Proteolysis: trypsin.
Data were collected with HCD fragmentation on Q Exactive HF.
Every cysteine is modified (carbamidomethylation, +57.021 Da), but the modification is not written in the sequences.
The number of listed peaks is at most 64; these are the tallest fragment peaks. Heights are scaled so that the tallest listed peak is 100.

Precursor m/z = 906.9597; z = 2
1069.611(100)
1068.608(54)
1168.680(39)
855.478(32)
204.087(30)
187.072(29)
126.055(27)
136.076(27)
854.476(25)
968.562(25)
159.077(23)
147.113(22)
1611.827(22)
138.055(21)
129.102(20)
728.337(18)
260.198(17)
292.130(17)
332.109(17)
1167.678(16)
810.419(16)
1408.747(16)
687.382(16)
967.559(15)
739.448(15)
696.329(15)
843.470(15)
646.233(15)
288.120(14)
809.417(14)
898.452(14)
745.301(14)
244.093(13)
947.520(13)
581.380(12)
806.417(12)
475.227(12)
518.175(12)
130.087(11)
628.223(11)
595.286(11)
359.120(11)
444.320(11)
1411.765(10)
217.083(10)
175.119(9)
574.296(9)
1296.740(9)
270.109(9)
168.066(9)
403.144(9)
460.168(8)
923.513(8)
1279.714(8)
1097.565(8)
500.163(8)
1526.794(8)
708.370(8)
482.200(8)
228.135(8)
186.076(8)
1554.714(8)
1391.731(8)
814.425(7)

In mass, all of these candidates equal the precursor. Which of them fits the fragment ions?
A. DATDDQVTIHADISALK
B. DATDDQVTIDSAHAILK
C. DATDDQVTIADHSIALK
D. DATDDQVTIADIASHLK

B, peptide DATDDQVTIDSAHAILK. Matched fragment ions of the b and y series: 12 for A, 15 for B, 13 for C and 12 for D.

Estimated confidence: 99%
Matched peaks: y10 = 1068.608 | b2 = 187.072 | y8 = 854.476 | a2 = 159.077 | y1 = 147.113 | y1-H2O = 129.102 | y2 = 260.198 | int(TDD) = 332.109 | y11 = 1167.678 | y9 = 967.559 | y7 = 739.448 | b6 = 646.233 | b3 = 288.120 | b7 = 745.301 | y5 = 581.380 | b5 = 518.175 | y1-NH3 = 130.087 | b6-H2O = 628.223 | int(DDQ) = 359.120 | y4 = 444.320 | b3-H2O = 270.109 | b4 = 403.144 | int(TDDQ) = 460.168 | b5-H2O = 500.163